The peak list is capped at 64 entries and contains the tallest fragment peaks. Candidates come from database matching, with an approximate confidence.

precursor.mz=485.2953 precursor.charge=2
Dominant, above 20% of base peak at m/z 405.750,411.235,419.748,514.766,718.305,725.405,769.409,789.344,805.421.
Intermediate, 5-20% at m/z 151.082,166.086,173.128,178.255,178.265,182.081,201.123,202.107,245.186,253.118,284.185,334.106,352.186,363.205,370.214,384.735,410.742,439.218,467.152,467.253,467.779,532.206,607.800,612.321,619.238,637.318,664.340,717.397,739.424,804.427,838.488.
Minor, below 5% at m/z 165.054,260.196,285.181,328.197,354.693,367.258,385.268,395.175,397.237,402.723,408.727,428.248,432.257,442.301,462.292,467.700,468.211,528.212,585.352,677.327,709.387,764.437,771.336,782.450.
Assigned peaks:
245.186	y2+
354.693	b7-NH3++
363.205	b7++
410.742	b8-H2O++
411.235	b8-NH3++
419.748	b8++
612.321	b6+
725.405	b7+
838.488	b8+
Proposed peptide: VRNGGQILI
Posterior probability: 0.95
Competing matches: none
Formula: C42H76N14O12 | Theoretical neutral mass: 968.5767 Da | Precursor mass error: -0.7 ppm | Explained intensity: 32% | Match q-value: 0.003 | Source protein: Protein SEC13 homolog (SEC13, P55735) | Location: 42-50 | Protein's organism: Homo sapiens | Precursor neutral mass: 968.576 Da | Order not shown by the fragments: V1-Q6

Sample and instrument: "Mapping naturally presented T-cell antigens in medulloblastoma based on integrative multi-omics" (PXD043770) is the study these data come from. The biological source of the sample is Homo sapiens. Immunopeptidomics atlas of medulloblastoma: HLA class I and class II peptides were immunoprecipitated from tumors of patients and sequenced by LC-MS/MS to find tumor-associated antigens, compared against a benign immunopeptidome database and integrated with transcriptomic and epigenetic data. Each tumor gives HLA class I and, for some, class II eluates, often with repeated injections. Sample conditions: material: brain tumor tissue; clinical group: medulloblastoma; extract: HLA class I immunoprecipitation (W6/32). Take into account that no protease digestion was applied to these peptides. Tandem mass spectra were obtained on Orbitrap Fusion Lumos by means of CID fragmentation.